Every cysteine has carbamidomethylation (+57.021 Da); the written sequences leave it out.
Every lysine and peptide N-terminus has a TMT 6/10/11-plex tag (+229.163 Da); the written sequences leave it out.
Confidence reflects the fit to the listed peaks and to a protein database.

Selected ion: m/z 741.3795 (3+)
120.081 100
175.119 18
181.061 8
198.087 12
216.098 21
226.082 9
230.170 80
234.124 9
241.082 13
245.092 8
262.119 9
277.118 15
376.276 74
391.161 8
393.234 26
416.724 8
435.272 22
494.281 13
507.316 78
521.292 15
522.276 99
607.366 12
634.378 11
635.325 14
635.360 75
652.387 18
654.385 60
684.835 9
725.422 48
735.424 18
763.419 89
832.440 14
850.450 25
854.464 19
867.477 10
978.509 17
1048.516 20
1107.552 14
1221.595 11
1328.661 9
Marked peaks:
m/z 120.081: Imm-F
m/z 198.087: internal QS-H2O
m/z 216.098: internal QS
m/z 230.170: whole tag
m/z 234.124: internal NF-CO
m/z 262.119: internal NF
m/z 277.118: internal FE
m/z 376.276: y1
m/z 391.161: internal ENF
m/z 393.234: b1
m/z 494.281: a2
m/z 507.316: y2
m/z 522.276: b2
m/z 607.366: a3
m/z 635.360: b3
m/z 654.385: y3
m/z 725.422: y4
m/z 735.424: a4
m/z 763.419: b4
m/z 832.440: b5-H2O
m/z 850.450: b5
m/z 854.464: y5
m/z 978.509: b6
m/z 1107.552: b7
m/z 1221.595: b8
Proposed peptides: {"YQ[+0.9840]LQSQENFEAFMK": "good, 85%", "YQLQ[+0.9840]SQENFEAFMK": "speculative, 10%"}
Localization is not certain.
Elemental formula: C95[13C]8H154N20[15N]2O30S | Theoretical neutral mass: 2221.1131 Da | Error: +1.6 ppm | Matched intensity: 83% | Cleavages seen: 13 of 13 | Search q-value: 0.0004 | Protein: Fatty acid-binding protein, liver (FABP1, P07148) | Observed mass: 2221.117 Da | Order taken from the database: none

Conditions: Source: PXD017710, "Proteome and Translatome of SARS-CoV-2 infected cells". Organism: Homo sapiens. Conditions of this sample: run type: fraction series; material: cells; fraction: 4. The proteins were cleaved with trypsin. Instrument and fragmentation method: Q Exactive HF, HCD.